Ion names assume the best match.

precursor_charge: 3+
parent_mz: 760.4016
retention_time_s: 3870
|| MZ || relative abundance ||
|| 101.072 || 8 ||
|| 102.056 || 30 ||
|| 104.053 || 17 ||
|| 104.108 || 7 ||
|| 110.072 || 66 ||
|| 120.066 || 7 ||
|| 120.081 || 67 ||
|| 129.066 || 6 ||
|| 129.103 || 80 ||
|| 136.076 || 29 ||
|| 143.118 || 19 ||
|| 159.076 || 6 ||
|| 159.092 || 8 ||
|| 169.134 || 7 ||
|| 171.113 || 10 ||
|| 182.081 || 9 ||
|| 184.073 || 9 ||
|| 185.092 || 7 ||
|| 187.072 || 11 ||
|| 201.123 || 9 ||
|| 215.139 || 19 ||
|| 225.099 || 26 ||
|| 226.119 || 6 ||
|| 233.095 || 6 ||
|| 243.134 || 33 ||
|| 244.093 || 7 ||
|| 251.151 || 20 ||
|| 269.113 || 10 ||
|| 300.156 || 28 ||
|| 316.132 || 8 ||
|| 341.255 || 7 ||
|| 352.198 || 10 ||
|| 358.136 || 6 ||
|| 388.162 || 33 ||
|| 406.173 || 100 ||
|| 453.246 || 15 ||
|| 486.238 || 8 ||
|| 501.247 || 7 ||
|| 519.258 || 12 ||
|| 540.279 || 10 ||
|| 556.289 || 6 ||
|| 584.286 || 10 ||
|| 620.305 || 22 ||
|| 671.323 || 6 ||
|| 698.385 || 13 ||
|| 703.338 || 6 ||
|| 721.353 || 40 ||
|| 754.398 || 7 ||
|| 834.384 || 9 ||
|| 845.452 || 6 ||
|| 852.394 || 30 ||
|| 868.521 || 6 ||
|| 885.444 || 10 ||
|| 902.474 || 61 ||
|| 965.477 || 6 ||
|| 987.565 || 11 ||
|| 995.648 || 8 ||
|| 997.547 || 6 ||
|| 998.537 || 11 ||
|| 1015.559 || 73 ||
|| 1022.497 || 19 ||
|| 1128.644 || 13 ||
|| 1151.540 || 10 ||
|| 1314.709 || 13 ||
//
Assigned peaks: 182.081: y(1) +Y | 269.113: y(2) +S | 406.173: y(3) +H | 519.258: y(4) +I | 620.305: y(5) +T | 721.353: y(6) +T | 852.394: y(7) +M | 965.477: y(8) +L | 1022.497: y(9) +G | 1151.540: y(10) +E | 341.255: b(3) +KVI | 698.385: b(6) +NNE | 845.452: b(7) +F | 902.474: b(8) +G | 1015.559: b(9) +I | 1128.644: b(10) +L | 1314.709: b(12) +EG | 388.162: y(3)-H2O | 501.247: y(4)-H2O | 703.338: y(6)-H2O | 834.384: y(7)-H2O | 885.444: b(8)-NH3 | 997.547: b(9)-H2O | 998.537: b(9)-NH3 | 987.565: a(9) | 754.398: prec-H2O(3+) | 143.118: internal GI-CO | 159.076: internal EG-CO | 171.113: internal GI | 187.072: internal EG | 215.139: internal TI | 225.099: internal HS | 233.095: internal MT | 243.134: internal LE | 244.093: internal NE | 251.151: internal IH | 300.156: internal LEG | 352.198: internal TIH | 358.136: internal NNE | 453.246: internal TTIH | 102.056: imm. E | 104.053: imm. M | 110.072: imm. H | 120.081: imm. F | 136.076: imm. Y
Candidate peptides:
1. KVINNEFGILEGLMTTIHSY (almost certain)
Calculated monoisotopic mass: 2278.1668 Da | Error: +7.1 ppm | Matched intensity: 82% | Precursor neutral mass: 2278.183 Da | Stretches of unproven order: K1-I3, N4-E6

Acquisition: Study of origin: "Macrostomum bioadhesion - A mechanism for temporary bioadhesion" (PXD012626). Species of origin: Macrostomum lignano. Sample conditions: strain: DV1; material: tail tissue; extract: deglycosylated. Proteolysis: Lys-N. The instrument in this experiment was Q Exactive; ions were fragmented by HCD.